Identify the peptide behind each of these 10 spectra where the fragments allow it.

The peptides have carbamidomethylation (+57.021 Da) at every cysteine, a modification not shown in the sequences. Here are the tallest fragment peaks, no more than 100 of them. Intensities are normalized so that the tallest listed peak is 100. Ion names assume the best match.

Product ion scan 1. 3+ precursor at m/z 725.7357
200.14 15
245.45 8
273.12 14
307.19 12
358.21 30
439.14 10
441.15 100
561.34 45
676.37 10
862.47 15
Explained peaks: 561.34 is y(5), 676.37 is y(6), 862.47 is y(8), 273.12 is b(3)
Proposed sequence: SANIISGLLTLTESVDPAVFK, tentative, 60%

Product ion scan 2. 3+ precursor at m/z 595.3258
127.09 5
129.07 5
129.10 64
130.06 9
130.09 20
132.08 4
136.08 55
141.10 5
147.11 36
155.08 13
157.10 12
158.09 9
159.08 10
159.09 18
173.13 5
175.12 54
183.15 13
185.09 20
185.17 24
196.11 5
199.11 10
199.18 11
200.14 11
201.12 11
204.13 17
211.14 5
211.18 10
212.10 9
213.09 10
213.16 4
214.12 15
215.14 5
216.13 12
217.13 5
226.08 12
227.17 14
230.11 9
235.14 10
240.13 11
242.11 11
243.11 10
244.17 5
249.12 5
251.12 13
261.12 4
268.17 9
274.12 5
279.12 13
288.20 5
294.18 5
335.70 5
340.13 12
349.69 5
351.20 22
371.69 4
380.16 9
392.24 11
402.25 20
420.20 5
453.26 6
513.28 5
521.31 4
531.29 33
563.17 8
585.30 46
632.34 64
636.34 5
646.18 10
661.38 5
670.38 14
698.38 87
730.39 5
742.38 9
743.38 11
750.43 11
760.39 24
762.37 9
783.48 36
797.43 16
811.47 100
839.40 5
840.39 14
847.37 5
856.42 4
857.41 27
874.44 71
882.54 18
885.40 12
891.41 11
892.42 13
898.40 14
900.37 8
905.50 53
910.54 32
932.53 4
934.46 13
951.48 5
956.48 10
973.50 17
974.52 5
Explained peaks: 175.12 is y(1), 288.20 is y(2), 402.25 is y(3), 531.29 is y(4), 632.34 is y(5), 760.39 is y(6), 874.44 is y(7), 973.50 is y(8), 585.30 is b(5), 698.38 is b(6), 349.69 is b(6)++, 811.47 is b(7), 910.54 is b(8), 158.09 is y(1)-NH3, 513.28 is y(4)-H2O, 742.38 is y(6)-H2O, 371.69 is y(6)-H2O++, 856.42 is y(7)-H2O, 857.41 is y(7)-NH3, 956.48 is y(8)-NH3, 159.08 is a(2), 670.38 is a(6), 783.48 is a(7), 882.54 is a(8), 185.17 is internal LV-CO, 199.18 is internal LL-CO, 212.10 is internal QT-H2O, 213.16 is internal LV, 214.12 is internal VN, 227.17 is internal LL, 230.11 is internal QT, 243.11 is internal NQ
Proposed sequence: GERLELLVNQTENLR, firm, 99%
Chemical formula: C75H130N24O26 | Precursor mass error: -1.8 ppm | Share of listed intensity explained: 50% | Order taken from the database: G1-E5

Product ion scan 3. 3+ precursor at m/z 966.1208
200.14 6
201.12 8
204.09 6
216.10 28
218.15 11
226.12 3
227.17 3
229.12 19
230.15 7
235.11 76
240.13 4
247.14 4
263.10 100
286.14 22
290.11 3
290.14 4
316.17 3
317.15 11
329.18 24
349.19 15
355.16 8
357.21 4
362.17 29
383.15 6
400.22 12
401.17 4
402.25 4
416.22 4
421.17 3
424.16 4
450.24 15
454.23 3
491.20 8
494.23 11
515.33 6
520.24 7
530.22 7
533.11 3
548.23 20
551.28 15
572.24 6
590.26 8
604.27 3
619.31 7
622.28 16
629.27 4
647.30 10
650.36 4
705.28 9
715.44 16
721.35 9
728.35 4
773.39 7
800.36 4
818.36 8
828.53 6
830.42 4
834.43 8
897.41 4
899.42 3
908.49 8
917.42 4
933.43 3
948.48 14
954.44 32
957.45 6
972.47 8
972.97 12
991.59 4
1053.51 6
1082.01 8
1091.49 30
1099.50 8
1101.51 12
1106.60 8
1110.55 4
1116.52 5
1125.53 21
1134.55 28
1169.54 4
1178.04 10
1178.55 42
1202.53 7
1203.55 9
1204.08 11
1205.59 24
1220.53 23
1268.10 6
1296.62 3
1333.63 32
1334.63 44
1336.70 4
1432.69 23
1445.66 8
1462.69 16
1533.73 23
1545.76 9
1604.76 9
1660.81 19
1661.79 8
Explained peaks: 218.15 is y(2), 349.19 is y(3), 450.24 is y(4), 551.28 is y(5), 650.36 is y(6), 897.41 is y(8), 954.44 is y(9), 1091.49 is y(10), 1220.53 is y(11), 1333.63 is y(12), 1432.69 is y(13), 1268.10 is y(24)++, 263.10 is b(2), 362.17 is b(3), 548.23 is b(5), 200.14 is y(2)-H2O, 201.12 is y(2)-NH3, 1202.53 is y(11)-H2O, 530.22 is b(5)-H2O, 235.11 is a(2), 520.24 is a(5), 216.10 is internal SGA, 286.14 is internal VEG, 317.15 is internal TSGA, 1334.63 is y(12) iso1
Proposed sequence: DFVEGTSGATWVDVVLEHGSCVTTMAK, firm, 99%
Chemical formula: C125H194N32O43S2 | Precursor mass error: -0.5 ppm | Share of listed intensity explained: 47% | Order taken from the database: D1-F2, E4-G5, T6-V14, S20-C21, A26-K27

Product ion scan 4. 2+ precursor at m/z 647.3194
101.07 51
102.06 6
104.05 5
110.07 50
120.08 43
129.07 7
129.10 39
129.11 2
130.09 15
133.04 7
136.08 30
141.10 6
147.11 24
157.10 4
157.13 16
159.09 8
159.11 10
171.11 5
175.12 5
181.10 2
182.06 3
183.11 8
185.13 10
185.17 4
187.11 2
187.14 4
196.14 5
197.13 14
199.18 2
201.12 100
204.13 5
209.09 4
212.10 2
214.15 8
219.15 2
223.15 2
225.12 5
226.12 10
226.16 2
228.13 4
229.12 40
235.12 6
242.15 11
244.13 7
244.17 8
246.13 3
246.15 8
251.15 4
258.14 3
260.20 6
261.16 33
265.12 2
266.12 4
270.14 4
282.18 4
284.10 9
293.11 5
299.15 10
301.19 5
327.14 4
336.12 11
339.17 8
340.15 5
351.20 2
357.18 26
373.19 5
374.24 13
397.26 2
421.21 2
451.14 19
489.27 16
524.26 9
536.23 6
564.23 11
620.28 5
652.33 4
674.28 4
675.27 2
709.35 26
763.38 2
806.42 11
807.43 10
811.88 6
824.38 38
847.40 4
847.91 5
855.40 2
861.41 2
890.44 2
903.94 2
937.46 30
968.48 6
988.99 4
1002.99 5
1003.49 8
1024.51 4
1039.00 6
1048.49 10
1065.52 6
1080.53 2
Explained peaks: 147.11 is y(1), 261.16 is y(2), 374.24 is y(3), 489.27 is y(4), 652.33 is y(5), 709.35 is y(6), 824.38 is y(7), 937.46 is y(8), 1065.52 is y(9), 229.12 is b(2), 357.18 is b(3), 129.10 is y(1)-H2O, 130.09 is y(1)-NH3, 244.13 is y(2)-NH3, 1048.49 is y(9)-NH3, 524.26 is y(9)-H2O++, 339.17 is b(3)-H2O, 340.15 is b(3)-NH3, 201.12 is a(2), 214.15 is internal LQ-CO, 228.13 is internal IN, 242.15 is internal LQ, 336.12 is internal DGY, 451.14 is internal DGYD, 101.07 is imm. Q, 136.08 is imm. Y
Proposed sequence: DLQIDGYDINK, firm, 99%
Chemical formula: C56H88N14O21 | Precursor mass error: -0.5 ppm | Share of listed intensity explained: 56% | Order taken from the database: D1-L2

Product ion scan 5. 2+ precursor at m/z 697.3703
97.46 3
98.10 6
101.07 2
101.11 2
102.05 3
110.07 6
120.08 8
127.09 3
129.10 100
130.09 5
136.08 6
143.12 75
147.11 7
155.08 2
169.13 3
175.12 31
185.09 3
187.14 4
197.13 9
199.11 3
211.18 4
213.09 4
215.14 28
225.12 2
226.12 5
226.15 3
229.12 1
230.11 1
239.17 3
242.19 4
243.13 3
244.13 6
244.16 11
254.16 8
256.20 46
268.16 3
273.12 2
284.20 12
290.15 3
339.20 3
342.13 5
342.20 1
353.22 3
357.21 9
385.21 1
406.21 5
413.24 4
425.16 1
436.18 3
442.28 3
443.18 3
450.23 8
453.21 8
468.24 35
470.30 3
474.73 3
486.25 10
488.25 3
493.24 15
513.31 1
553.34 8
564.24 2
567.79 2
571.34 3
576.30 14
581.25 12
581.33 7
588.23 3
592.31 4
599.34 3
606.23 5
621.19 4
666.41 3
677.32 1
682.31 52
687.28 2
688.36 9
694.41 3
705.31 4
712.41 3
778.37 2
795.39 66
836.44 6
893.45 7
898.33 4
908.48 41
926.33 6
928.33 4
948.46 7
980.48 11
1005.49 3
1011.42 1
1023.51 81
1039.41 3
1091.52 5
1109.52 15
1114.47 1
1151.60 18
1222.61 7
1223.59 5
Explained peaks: 175.12 is y(1), 290.15 is y(2), 453.21 is y(3), 682.31 is y(5), 795.39 is y(6), 908.48 is y(7), 1023.51 is y(8), 1151.60 is y(9), 576.30 is y(9)++, 243.13 is b(2), 486.25 is b(4), 599.34 is b(5), 712.41 is b(6), 273.12 is y(2)-NH3, 436.18 is y(3)-NH3, 564.24 is y(4)-NH3, 778.37 is y(6)-NH3, 1005.49 is y(8)-H2O, 567.79 is y(9)-NH3++, 225.12 is b(2)-H2O, 353.22 is b(3)-H2O, 468.24 is b(4)-H2O, 581.33 is b(5)-H2O, 694.41 is b(6)-H2O, 102.05 is a(1), 215.14 is a(2), 571.34 is a(5), 688.36 is prec-H2O++, 229.12 is internal DI, 230.11 is internal TQ, 242.19 is internal LK, 244.13 is internal KD, 342.20 is internal DIL, 357.21 is internal LKD, 470.30 is internal LKDI, 101.07 is imm. Q, 101.11 is imm. K, 136.08 is imm. Y
Proposed sequence: ELKDILTQYDR, firm, 99%
Chemical formula: C61H100N16O21 | Precursor mass error: +0.8 ppm | Share of listed intensity explained: 48% | Order taken from the database: E1-L2, T7-Q8

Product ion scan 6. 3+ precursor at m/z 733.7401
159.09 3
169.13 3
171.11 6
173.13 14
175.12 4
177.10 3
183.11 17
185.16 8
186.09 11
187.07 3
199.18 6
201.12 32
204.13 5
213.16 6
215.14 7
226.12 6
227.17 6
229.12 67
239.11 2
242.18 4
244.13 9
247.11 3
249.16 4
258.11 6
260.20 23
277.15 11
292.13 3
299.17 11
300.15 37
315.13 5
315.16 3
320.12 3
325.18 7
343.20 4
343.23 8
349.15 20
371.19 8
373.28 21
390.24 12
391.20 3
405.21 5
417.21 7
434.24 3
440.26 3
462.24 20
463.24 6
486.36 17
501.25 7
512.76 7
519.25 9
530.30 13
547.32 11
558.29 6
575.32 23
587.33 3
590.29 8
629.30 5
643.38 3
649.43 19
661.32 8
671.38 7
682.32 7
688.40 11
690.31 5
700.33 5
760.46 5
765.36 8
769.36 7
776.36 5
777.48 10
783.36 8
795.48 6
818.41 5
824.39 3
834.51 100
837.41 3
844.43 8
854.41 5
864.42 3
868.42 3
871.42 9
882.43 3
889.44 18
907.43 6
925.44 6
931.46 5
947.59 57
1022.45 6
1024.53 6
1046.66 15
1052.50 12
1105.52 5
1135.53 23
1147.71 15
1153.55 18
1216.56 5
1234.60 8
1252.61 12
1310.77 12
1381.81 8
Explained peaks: 260.20 is y(2), 373.28 is y(3), 486.36 is y(4), 649.43 is y(5), 777.48 is y(6), 834.51 is y(7), 947.59 is y(8), 1046.66 is y(9), 1147.71 is y(10), 1310.77 is y(11), 1381.81 is y(12), 229.12 is b(2), 300.15 is b(3), 371.19 is b(4), 690.31 is b(7), 818.41 is b(8), 889.44 is b(9), 1052.50 is b(10), 1153.55 is b(11), 1252.61 is b(12), 242.18 is y(2)-H2O, 760.46 is y(6)-NH3, 871.42 is b(9)-H2O, 1135.53 is b(11)-H2O, 1234.60 is b(12)-H2O, 201.12 is a(2), 343.20 is a(4), 171.11 is internal LG, 185.16 is internal VL-CO, 186.09 is internal GQ, 187.07 is internal DA, 199.18 is internal LL-CO, 213.16 is internal VL, 227.17 is internal LL, 244.13 is internal DK, 249.16 is internal YL-CO, 258.11 is internal DAA, 277.15 is internal YL, 292.13 is internal QY, 299.17 is internal LGQ, 315.13 is internal DAAG, 315.16 is internal DKA, 320.12 is internal GFD, 349.15 is internal GQY, 390.24 is internal YLL, 405.21 is internal QYL
Proposed sequence: LDAAGFDKAYTVLGQYLLLK, firm, 99%
Chemical formula: C104H163N23O29 | Precursor mass error: -0.1 ppm | Share of listed intensity explained: 66% | Order taken from the database: L1-D2, G5-D7, L19-K20

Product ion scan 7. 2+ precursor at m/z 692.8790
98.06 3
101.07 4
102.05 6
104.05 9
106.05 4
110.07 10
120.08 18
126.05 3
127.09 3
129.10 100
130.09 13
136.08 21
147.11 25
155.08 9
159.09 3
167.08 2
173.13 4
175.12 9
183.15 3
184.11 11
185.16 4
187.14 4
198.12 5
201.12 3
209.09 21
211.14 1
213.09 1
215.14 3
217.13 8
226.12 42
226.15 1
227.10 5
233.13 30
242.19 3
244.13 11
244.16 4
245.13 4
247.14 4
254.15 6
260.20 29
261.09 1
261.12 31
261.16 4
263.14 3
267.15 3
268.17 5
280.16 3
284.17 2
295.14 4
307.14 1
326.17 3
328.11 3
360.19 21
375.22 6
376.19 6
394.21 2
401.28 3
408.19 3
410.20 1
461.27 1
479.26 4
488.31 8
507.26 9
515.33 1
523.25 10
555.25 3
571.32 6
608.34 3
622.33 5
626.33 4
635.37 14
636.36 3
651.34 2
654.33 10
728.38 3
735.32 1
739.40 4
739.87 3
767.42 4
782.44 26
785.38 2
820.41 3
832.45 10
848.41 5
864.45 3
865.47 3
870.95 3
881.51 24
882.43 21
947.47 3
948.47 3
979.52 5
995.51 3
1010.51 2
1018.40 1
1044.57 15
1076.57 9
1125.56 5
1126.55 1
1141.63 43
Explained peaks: 147.11 is y(1), 260.20 is y(2), 375.22 is y(3), 488.31 is y(4), 635.37 is y(5), 782.44 is y(6), 881.51 is y(7), 1044.57 is y(8), 1141.63 is y(9), 571.32 is y(9)++, 244.13 is b(2), 1125.56 is b(9), 129.10 is y(1)-H2O, 130.09 is y(1)-NH3, 242.19 is y(2)-H2O, 226.12 is b(2)-H2O, 227.10 is b(2)-NH3, 360.19 is internal PYV, 394.21 is internal VFF, 410.20 is internal YVF, 507.26 is internal PYVF, 523.25 is internal FFLD, 654.33 is internal PYVFF, 120.08 is imm. F, 136.08 is imm. Y
Proposed sequence: DKPYVFFLDIK, firm, 99%
Chemical formula: C69H101N13O17 | Precursor mass error: -0.3 ppm | Share of listed intensity explained: 55% | Order taken from the database: D1-K2

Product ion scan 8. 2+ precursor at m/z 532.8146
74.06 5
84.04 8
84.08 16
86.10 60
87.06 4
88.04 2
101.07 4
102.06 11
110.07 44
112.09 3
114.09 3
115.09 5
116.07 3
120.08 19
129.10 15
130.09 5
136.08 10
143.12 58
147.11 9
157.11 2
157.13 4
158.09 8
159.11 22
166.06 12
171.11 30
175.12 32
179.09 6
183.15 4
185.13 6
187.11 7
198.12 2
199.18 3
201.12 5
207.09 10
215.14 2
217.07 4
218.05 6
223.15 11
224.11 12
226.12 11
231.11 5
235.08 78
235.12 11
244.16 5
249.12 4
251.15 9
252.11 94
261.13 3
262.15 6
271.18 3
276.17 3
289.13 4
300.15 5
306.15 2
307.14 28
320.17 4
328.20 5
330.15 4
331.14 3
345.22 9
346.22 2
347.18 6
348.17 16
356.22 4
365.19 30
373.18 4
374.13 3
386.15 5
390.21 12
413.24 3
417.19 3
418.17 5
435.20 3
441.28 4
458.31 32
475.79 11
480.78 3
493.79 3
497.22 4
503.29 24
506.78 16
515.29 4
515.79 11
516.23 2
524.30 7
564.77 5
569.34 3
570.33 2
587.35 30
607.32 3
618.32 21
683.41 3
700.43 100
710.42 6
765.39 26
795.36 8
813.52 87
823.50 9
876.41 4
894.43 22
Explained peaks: 175.12 is y(1), 345.22 is y(3), 458.31 is y(4), 587.35 is y(5), 700.43 is y(6), 813.52 is y(7), 475.79 is y(8)++, 252.11 is b(2), 365.19 is b(3), 607.32 is b(5), 157.11 is y(1)-H2O, 158.09 is y(1)-NH3, 271.18 is y(2)-NH3, 328.20 is y(3)-NH3, 441.28 is y(4)-NH3, 569.34 is y(5)-H2O, 235.08 is b(2)-NH3, 347.18 is b(3)-H2O, 348.17 is b(3)-NH3, 87.06 is a(1), 224.11 is a(2), 524.30 is prec-NH3++, 143.12 is internal LG-CO, 171.11 is internal LG, 223.15 is internal HL-CO, 251.15 is internal HL, 300.15 is internal ELG, 356.22 is internal LLE, 413.24 is internal LELG, 84.04 is imm. E-H2O, 86.10 is imm. L/I, 102.06 is imm. E, 110.07 is imm. H, 112.09 is imm. R-NH3
Proposed sequence: NHLLELGLR, firm, 99%
Chemical formula: C47H81N15O13 | Precursor mass error: +0.8 ppm | Share of listed intensity explained: 63% | Order taken from the database: G7-L8

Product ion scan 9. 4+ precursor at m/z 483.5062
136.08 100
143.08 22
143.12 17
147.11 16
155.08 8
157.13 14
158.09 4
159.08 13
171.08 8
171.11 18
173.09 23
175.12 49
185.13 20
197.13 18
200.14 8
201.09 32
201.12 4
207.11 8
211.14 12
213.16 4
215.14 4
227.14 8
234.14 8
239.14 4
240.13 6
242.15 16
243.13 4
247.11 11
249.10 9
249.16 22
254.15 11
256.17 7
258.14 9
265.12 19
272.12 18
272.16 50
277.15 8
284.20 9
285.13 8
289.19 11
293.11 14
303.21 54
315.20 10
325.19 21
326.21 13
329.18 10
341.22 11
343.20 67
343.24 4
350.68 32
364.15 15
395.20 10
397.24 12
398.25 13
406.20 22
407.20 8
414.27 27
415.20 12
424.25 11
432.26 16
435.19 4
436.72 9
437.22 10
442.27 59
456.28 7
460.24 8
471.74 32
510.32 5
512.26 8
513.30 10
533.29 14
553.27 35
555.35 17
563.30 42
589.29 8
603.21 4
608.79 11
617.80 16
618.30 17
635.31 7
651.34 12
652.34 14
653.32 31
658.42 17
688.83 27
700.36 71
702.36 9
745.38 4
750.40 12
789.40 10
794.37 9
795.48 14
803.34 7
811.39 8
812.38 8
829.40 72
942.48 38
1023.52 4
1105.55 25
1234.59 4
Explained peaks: 175.12 is y(1), 303.21 is y(2), 432.26 is y(3), 563.30 is y(4), 700.36 is y(5), 350.68 is y(5)++, 829.40 is y(6), 415.20 is y(6)++, 942.48 is y(7), 471.74 is y(7)++, 1105.55 is y(8), 553.27 is y(8)++, 1234.59 is y(9), 617.80 is y(9)++, 653.32 is y(10)++, 688.83 is y(11)++, 745.38 is y(12)++, 159.08 is b(2), 272.16 is b(3), 343.20 is b(4), 442.27 is b(5), 555.35 is b(6), 158.09 is y(1)-NH3, 811.39 is y(6)-H2O, 812.38 is y(6)-NH3, 406.20 is y(6)-H2O++, 608.79 is y(9)-H2O++, 254.15 is b(3)-H2O, 325.19 is b(4)-H2O, 424.25 is b(5)-H2O, 315.20 is a(4), 414.27 is a(5), 143.08 is internal AA, 143.12 is internal GL-CO, 157.13 is internal LA-CO, 171.11 is internal GL, 173.09 is internal AE-CO, 185.13 is internal LA, 201.09 is internal AE, 213.16 is internal VI, 215.14 is internal LE-CO, 240.13 is internal EK-H2O, 242.15 is internal GLA, 243.13 is internal LE, 249.16 is internal YL-CO, 256.17 is internal IAA, 258.14 is internal EK, 265.12 is internal EY-CO, 272.12 is internal AAE, 277.15 is internal YL, 284.20 is internal LAV, 293.11 is internal EY, 341.22 is internal GLAV, 364.15 is internal AEY, 435.19 is internal AAEY, 136.08 is imm. Y, 618.30 is y(9)++ iso1
Proposed sequence: TGLAVIAAEYLEHMEKR, firm, 99%
Chemical formula: C85H139N23O26S | Precursor mass error: -1.3 ppm | Share of listed intensity explained: 76% | Order taken from the database: T1-G2

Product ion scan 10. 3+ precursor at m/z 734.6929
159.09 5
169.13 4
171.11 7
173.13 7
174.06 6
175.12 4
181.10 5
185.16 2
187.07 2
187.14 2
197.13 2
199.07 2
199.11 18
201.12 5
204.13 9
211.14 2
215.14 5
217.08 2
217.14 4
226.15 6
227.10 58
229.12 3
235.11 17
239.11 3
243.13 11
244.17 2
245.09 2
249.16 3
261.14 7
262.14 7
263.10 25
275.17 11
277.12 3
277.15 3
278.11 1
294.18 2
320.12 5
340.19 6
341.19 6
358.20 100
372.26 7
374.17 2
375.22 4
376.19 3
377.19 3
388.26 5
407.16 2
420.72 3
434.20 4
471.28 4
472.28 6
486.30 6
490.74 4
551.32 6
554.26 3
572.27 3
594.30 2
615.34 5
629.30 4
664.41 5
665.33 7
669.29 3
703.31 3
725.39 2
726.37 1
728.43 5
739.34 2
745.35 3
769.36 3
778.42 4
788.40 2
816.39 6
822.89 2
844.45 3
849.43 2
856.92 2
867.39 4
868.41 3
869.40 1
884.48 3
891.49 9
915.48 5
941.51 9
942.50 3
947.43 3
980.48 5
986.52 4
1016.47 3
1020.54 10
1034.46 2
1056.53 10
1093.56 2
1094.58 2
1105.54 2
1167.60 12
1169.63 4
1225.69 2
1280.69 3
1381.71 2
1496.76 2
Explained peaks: 175.12 is y(1), 594.30 is y(5), 665.33 is y(6), 778.42 is y(7), 915.48 is y(8), 986.52 is y(9), 822.89 is y(14)++, 245.09 is b(2), 769.36 is b(13)++, 181.10 is b(2)-CH4SO, 726.37 is b(6)-H2O, 159.09 is imm. W
Proposed sequence: M[+15.9949]PTLVWDDELAHIASFNAR, good, 90%
Chemical formula: C98H148N26O30S | Precursor mass error: -0.3 ppm | Share of listed intensity explained: 7% | Order taken from the database: M1-P2, T3-V5, W6-L10, S15-A18

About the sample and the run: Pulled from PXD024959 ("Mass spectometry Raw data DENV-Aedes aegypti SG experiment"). The study's record names Aedes aegypti and Dengue virus. Cleavage enzyme: trypsin.